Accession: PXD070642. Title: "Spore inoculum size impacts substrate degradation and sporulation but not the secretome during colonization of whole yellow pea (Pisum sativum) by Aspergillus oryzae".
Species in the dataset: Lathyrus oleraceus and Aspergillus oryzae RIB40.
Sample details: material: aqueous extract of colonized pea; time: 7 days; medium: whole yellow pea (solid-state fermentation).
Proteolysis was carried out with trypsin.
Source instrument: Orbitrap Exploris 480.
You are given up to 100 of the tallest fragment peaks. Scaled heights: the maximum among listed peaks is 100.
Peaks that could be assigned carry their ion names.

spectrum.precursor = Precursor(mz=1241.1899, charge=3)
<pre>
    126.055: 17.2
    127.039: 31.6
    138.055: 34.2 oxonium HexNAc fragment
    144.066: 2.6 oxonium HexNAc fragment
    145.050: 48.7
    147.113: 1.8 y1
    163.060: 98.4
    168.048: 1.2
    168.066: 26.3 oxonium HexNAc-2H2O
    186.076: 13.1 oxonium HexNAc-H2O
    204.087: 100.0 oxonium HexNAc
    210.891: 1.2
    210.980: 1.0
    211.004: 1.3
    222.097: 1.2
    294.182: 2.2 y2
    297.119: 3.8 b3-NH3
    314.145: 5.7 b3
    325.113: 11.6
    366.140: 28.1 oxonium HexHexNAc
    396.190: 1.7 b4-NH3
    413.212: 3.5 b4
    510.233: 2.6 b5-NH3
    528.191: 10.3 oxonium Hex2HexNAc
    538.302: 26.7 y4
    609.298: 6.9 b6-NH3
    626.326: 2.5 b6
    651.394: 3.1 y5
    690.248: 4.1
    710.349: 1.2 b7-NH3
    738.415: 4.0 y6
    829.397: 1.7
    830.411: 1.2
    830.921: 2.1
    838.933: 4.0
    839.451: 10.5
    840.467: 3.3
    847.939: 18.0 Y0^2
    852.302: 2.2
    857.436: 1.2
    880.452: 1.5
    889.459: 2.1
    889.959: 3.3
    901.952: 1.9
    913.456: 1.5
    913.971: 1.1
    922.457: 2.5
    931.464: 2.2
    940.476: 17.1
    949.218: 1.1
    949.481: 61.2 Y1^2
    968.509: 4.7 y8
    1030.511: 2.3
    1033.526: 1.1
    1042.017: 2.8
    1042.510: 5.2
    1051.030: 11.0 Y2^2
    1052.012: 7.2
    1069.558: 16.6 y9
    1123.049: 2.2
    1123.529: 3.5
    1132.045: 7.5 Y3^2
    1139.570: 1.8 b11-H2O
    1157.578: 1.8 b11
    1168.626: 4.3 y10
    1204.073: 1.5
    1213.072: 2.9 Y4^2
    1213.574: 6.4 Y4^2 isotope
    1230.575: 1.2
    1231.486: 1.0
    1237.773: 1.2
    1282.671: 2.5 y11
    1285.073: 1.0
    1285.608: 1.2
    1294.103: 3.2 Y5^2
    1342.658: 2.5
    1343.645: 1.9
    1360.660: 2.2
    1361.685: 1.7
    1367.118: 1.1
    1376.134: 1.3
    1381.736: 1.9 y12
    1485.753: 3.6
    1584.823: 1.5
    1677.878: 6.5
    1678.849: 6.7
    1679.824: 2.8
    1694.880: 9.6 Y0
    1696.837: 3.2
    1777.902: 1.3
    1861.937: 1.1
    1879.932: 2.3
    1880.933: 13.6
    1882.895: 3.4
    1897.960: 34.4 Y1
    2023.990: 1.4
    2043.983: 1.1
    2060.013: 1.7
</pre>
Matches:
* QGQVNVTETSLPFFK plus an N-glycan near 2027 Da; its composition is open (0.90)